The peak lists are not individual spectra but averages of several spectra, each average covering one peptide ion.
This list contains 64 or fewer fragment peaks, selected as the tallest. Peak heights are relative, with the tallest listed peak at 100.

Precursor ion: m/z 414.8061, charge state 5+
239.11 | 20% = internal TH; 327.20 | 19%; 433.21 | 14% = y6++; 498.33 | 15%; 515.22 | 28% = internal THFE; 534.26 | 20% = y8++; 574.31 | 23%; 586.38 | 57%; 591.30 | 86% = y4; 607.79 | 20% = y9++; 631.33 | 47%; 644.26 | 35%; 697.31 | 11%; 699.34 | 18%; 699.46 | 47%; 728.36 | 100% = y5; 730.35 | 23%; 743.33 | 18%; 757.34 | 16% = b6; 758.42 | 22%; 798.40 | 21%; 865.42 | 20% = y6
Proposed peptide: LTHFEEVFTTHHWMVR
Chance of being right: 90%
Molecular formula: C96H136N26O24S; Theoretical neutral mass: 2068.9942 Da; Matched intensity: 48%; Bond coverage: 6 of 15; Order taken from the database: L1-E6, W13-R16

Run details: Species of origin: Zea mays. Fragmentation was done with CID.